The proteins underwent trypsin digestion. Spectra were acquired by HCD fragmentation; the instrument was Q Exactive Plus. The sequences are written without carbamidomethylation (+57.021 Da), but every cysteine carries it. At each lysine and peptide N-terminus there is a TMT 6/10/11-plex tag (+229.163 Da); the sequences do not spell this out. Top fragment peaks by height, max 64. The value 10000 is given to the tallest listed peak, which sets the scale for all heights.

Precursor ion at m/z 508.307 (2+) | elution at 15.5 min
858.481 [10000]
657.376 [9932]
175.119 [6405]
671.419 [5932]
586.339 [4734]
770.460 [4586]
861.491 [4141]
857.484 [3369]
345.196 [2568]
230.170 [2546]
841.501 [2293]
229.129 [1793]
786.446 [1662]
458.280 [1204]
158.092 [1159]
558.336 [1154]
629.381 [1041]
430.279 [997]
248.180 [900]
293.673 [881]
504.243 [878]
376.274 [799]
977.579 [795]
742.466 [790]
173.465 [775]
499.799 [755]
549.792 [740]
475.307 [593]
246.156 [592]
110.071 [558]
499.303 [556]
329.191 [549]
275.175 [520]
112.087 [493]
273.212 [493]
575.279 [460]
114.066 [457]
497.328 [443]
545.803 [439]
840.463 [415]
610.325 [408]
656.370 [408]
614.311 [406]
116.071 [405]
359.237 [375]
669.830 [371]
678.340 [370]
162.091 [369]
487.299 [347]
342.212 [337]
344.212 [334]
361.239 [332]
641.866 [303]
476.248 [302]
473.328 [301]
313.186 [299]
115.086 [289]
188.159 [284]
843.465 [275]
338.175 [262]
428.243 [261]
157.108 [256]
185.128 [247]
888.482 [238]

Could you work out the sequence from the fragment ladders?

With a charge of 2+, the precursor at m/z 508.307 amounts to 1014.599 Da as a neutral molecule.

y ions, from the C-terminus, starting at water plus a proton (19.018):
y1 175.119: +156.101 = R
y2 246.156: +71.037 = A
y3 359.237: +113.081 = L/I
y4 430.279: +71.042 = A
y5 558.336: +128.057 = Q
y6 671.419: +113.083 = L/I
Final y -> MH+: 344.19 = D with the terminal +229.16

b fragments, read from the N-terminus, starting with one proton (1.007):
b1 345.196: +344.189 = D with the terminal +229.16
b2 458.280: +113.084 = L/I
b3 586.339: +128.059 = Q
b4 657.376: +71.037 = A
b5 770.460: +113.084 = L/I
b6 841.501: +71.041 = A
From the final b ion to the whole peptide (MH+ minus water): 156.10 = R

Peptide match DLQAIAR; calc. mass 1014.602 Da. The ladders do not distinguish L from I.

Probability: 99%
Assignments: {"175.119": "y1", "246.156": "y2", "359.237": "y3", "430.279": "y4", "558.336": "y5", "671.419": "y6", "345.196": "b1", "458.280": "b2", "586.339": "b3", "657.376": "b4", "770.460": "b5", "841.501": "b6", "157.108": "y1-H2O", "158.092": "y1-NH3", "229.129": "y2-NH3", "342.212": "y3-NH3", "629.381": "a4", "742.466": "a5", "499.303": "precursor-H2O++", "499.799": "precursor-NH3++", "185.128": "internal AI", "313.186": "internal LQA", "112.087": "immonium R-NH3", "230.170": "tag ion"}